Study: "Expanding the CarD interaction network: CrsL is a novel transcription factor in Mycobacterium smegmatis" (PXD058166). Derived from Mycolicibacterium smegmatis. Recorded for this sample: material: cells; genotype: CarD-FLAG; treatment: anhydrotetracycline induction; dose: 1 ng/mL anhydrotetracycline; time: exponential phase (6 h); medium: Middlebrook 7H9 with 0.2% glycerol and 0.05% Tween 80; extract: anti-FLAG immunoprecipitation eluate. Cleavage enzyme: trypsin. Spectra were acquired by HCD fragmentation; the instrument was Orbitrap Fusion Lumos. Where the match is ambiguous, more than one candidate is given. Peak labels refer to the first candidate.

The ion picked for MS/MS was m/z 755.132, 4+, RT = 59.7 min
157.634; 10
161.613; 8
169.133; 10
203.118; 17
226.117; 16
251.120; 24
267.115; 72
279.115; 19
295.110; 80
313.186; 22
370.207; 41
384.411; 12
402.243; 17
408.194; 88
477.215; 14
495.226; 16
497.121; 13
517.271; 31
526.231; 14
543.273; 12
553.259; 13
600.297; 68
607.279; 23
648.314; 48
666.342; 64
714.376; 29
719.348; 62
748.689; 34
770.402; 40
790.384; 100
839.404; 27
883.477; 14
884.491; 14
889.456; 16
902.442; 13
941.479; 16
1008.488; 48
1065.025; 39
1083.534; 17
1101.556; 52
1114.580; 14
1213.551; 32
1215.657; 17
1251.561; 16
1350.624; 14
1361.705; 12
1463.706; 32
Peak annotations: 402.243: y3 +QVR | 517.271: y4 +D | 648.314: y5 +M | 719.348: y6 +A | 790.384: y7 +A | 889.456: y8 +V | 941.479: y17^2 | 839.404: b7 | 1251.561: b11 | 1350.624: b12 +V | 1463.706: b13 +L | 902.442: b16^2 +PKD | 1008.488: b18^2 +PD | 1065.025: b19^2 +L | 1114.580: b20^2 +V | 553.259: internal-PKDPD | 666.342: internal-PKDPDL
ID: SVHLTDWPEADVLPKDPDLVAAMDQVR (high, 99%)
Modified residues: none
Formula: C133H209N35O43S
Monoisotopic mass: 3016.4964 Da
Bonds covered: 13 of 26
Protein match: Isoleucine--tRNA ligase (ileS, A0QX46)
Position in protein: 791-817
Species: Mycolicibacterium smegmatis